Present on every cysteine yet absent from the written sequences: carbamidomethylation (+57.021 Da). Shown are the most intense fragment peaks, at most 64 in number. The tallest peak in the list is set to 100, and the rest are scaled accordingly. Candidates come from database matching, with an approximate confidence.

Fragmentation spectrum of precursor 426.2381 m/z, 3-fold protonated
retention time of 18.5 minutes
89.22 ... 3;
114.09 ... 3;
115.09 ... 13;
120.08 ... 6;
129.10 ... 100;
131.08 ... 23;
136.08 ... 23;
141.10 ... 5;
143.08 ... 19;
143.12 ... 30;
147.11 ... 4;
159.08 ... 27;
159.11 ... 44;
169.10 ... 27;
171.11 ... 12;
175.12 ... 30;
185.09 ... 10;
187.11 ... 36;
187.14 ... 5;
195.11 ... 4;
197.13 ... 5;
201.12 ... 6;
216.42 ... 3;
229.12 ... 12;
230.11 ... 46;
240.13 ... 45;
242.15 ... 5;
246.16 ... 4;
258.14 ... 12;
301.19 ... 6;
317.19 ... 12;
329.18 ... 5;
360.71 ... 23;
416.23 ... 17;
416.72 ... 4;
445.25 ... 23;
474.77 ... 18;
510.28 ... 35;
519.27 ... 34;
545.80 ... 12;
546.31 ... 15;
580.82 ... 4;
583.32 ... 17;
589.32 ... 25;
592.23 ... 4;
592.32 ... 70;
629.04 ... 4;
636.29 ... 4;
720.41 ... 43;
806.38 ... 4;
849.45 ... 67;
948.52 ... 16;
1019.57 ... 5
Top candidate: VSAAVEKFQAAR 0.99
Modifications: none | Formula: C56H93N17O17 | Precursor mass error: -0.8 ppm | Intensity explained: 77% | Cleavages seen: 11 of 11 | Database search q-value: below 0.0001 | Protein: PHB granule-associated protein, phasin2 (CCNA_02242, A0A0H3CBK2) | Organism: Caulobacter vibrioides | Residues the ladder does not order: none
Ions assigned: y1 (175.12), y2 (246.16), y3 (317.19), y4 (445.25), y5 (592.32), y6 (720.41), y6++ (360.71), y7 (849.45), y8 (948.52), y8++ (474.77), y9 (1019.57), y9++ (510.28), y10++ (545.80), y11++ (589.32), b2 (187.11), b3 (258.14), b4 (329.18), b8++ (416.72), y7-H2O++ (416.23), b2-H2O (169.10), b3-H2O (240.13), a2 (159.11), a4 (301.19), int AA-CO (115.09), int SA-CO (131.08), int AA (143.08), int AV-CO (143.12), int SA (159.08), int AV (171.11), int VE-CO (201.12), int VE (229.12), int SAA (230.11), int AAV (242.15), imm F (120.08), y10++ isotope (546.31)

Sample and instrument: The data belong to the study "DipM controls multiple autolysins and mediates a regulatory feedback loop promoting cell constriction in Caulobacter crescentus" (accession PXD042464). The analysed material came from Caulobacter vibrioides. The sample: strain: NA1000 derivative; material: cells; extract: anti-FLAG co-immunoprecipitation after formaldehyde crosslinking. The enzyme used for digestion was trypsin. MS/MS on Q Exactive Plus, fragmentation by HCD.